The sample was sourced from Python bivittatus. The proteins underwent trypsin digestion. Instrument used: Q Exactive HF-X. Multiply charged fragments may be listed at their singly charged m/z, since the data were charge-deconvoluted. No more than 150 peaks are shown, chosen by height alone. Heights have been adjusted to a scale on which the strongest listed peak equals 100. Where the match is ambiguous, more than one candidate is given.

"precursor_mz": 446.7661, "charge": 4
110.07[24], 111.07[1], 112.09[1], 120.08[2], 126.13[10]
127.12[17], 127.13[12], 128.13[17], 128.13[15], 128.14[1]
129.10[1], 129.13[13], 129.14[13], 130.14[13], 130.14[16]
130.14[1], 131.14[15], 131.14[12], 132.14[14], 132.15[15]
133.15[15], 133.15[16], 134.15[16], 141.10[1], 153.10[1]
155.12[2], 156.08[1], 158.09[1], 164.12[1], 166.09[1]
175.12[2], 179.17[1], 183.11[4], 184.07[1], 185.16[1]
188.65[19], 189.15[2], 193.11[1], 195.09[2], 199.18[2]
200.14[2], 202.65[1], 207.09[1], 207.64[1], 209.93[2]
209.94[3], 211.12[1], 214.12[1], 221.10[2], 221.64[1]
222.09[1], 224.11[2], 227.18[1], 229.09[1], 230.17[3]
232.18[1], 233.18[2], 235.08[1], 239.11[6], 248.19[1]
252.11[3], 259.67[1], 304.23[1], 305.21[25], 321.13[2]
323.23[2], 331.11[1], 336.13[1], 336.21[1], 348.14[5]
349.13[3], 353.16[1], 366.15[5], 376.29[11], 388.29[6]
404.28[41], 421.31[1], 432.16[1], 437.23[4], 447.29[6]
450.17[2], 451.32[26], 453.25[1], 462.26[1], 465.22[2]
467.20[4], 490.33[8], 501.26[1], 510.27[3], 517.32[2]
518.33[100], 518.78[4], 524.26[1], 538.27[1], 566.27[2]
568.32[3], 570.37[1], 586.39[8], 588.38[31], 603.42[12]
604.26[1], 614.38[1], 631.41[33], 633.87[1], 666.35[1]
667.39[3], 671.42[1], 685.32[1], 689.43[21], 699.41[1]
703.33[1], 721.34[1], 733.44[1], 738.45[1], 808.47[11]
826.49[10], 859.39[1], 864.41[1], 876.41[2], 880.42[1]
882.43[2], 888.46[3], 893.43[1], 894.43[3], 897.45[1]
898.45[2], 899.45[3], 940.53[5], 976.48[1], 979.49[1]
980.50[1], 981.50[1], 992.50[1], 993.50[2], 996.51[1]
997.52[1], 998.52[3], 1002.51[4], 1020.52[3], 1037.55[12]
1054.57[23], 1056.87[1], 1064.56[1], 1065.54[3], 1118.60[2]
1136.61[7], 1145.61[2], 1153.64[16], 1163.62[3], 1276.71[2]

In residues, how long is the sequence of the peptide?
Residue count: 10.

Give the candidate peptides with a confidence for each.
[+304.2071]-VNIVNNHTHK[+304.2071]
Match confidence: 99%

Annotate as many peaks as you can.
b2 at 518.33; b1 at 404.28; b3 at 631.41; y2 at 588.38; y1 at 451.32; cleaved tag at 305.21; imm(H) at 110.07; y6 at 1054.57; y3 at 689.43; tag reporter at 127.12; tag reporter at 128.13; y7 at 1153.64; tag reporter at 130.14; tag reporter at 134.15; tag reporter at 133.15; tag reporter at 132.15; tag reporter at 128.13; tag reporter at 133.15; tag reporter at 131.14; tag reporter at 132.14; tag reporter at 129.14; tag reporter at 129.13; tag reporter at 130.14; y6-17 at 1037.55; tag reporter at 131.14; tag reporter at 127.13; a3 at 603.42; y4-18 at 808.47; a1 at 376.29; y4 at 826.49; tag reporter at 126.13; a2 at 490.33; y7-17 at 1136.61; int. HT at 239.11; int. NNH at 366.15; y5 at 940.53; y6-18^2+ at 518.78; int. NNHT at 467.20; y7-18^2+ at 568.32; int. NH at 252.11; int. NH-28 at 224.11; int. VNNH at 465.22; int. HT-18 at 221.10; int. NHT at 353.16; y5-17^2+ at 462.26; imm(H) iso1 at 111.07; b3-17 at 614.38; int. VN at 214.12; y2-18 at 570.37; y8^2+ at 633.87; y3-18 at 671.42; int. HT-28 at 211.12; y3-18^2+ at 336.21; int. NN at 229.09; tag reporter at 128.14; tag reporter at 130.14

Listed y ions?
y1, y2, y3, y4, y5, y6, y7 and y8.

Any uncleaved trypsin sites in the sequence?
It has none.

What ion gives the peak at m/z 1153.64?
Ion: y7. m/z: 1153.64. Corresponds to the last 7 residues (VNNHTHK), charge 1+.

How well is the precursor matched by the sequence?
Expected m/z 446.7660; deviation +0.2 ppm.